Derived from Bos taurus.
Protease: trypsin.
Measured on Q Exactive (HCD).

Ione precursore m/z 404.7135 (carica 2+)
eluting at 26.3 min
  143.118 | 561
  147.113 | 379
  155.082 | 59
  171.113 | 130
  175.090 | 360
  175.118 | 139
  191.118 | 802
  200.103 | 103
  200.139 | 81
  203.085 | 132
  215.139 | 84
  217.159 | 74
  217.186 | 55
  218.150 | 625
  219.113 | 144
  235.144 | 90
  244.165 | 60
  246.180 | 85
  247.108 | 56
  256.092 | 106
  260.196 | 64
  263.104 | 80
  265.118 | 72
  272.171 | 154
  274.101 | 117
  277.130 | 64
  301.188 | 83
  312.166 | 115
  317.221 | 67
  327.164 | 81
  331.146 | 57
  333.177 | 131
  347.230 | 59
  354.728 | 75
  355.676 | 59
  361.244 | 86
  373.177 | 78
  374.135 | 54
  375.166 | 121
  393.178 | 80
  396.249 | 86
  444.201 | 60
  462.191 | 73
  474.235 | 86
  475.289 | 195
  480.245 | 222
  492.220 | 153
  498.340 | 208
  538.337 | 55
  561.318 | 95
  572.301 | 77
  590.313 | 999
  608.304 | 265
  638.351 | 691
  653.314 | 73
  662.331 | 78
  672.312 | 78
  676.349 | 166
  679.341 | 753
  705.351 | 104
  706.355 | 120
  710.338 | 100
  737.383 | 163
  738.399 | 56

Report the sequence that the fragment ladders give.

Precursor record: m/z 404.7135 | charge 2+ | neutral mass 807.412 Da.

y ions read from the C-terminal end; the starting point is water plus a proton (19.018):
y1 147.113: +128.095 = K
y2 218.150: +71.037 = A
y3 317.221: +99.071 = V
y5 475.289: +158.068 = a gap (could be A + S, or G + T, in either order)
y6 590.313: +115.024 = D
y7 737.383: +147.070 = F
MH+ minus the last y ion: 71.04 = A

So far the sequence reads AFD<158.068>VAK, with masses in place of the unread parts.

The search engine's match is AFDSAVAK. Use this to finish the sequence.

158.068 Da is SA, whose residues add up to 158.069.
Its calculated mass is 807.413 Da, and the precursor gives 807.412.

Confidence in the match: near certain, 99%
Marked peaks:
- 147.113: y1
- 218.150: y2
- 317.221: y3
- 475.289: y5
- 590.313: y6
- 737.383: y7
- 219.113: b2
- 200.139: y2-H2O
- 572.301: y6-H2O
- 191.118: a2
- 256.092: int DSA-H2O
- 274.101: int DSA